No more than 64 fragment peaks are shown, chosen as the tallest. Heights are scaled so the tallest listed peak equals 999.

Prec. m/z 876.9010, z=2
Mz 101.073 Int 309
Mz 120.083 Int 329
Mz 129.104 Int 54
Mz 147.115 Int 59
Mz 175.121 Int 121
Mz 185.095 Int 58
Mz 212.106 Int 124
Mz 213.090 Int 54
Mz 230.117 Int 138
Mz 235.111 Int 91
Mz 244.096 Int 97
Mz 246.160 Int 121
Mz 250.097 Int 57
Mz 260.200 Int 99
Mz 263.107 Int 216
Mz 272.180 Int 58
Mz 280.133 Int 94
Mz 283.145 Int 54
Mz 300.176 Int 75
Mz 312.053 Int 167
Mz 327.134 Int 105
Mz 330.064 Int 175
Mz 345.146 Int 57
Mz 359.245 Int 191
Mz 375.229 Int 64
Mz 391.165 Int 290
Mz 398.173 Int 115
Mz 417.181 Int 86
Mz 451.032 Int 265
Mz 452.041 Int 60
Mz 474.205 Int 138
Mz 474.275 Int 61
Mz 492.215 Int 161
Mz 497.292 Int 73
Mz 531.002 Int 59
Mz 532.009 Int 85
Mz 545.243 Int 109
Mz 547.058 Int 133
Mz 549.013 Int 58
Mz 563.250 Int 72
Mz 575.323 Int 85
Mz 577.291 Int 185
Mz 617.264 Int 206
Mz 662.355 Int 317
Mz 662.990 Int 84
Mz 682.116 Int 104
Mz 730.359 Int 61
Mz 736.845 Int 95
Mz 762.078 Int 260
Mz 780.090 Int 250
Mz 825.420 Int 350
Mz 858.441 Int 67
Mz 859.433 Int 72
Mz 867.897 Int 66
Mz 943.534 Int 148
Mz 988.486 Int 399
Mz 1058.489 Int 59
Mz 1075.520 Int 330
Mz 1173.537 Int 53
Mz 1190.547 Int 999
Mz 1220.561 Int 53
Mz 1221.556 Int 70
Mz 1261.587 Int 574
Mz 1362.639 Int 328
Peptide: FDQTAN(deam)SYYSTDIAR
Conf.: 0.99
Elemental formula: C76H109N19O29
Share of listed intensity explained: 64%
Bonds covered: 13 of 14
Explained peaks: {"immonium Q": 101.07, "immonium F": 120.08, "y1": 175.12, "internal QT-H2O": 212.11, "internal QT": 230.12, "a2": 235.11, "internal DQ": 244.10, "y2": 246.16, "b2": 263.11, "internal DQT-H2O": 327.13, "internal DQT": 345.15, "y3": 359.25, "b3": 391.17, "b4-H2O": 474.21, "y4": 474.28, "b4": 492.22, "b5-H2O": 545.24, "b5": 563.25, "y5": 575.32, "y6": 662.36, "y13-H2O++": 736.85, "y7": 825.42, "precursor-H2O++": 867.90, "y8": 988.49, "y9-NH3": 1058.49, "y9": 1075.52, "y10": 1190.55, "y11": 1261.59, "y12": 1362.64}

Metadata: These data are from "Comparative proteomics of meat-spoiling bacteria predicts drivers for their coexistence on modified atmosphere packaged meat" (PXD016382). Recorded for this sample: material: bacterial cells; medium: meat simulation medium; time: exponential growth phase. Protein cleavage by trypsin. The spectra come from Q Exactive HF-X, and fragmentation was by HCD.